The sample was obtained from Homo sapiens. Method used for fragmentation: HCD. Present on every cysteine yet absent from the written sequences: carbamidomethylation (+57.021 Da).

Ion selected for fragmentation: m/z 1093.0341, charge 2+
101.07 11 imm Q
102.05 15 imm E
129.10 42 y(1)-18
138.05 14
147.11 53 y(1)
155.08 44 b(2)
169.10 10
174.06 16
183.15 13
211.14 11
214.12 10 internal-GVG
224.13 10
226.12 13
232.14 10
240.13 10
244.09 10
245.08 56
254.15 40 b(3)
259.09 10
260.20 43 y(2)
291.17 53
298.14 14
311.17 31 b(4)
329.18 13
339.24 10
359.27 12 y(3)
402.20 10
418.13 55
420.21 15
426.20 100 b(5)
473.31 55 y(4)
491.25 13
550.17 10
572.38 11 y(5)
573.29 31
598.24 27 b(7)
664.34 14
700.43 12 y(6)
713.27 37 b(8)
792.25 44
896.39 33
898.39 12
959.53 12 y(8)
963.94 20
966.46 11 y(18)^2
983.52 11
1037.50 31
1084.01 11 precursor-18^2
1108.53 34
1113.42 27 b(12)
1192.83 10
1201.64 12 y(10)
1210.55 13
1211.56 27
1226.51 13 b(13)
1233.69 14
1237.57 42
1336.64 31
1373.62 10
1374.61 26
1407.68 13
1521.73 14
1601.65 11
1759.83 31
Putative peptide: PGVGN(deam)GDDEAAELMQQVNVLK (90%)
Elemental formula: C91H149N25O35S; Error: +7.7 ppm; Backbone bonds with an ion: 15 of 20; Taxon: Homo sapiens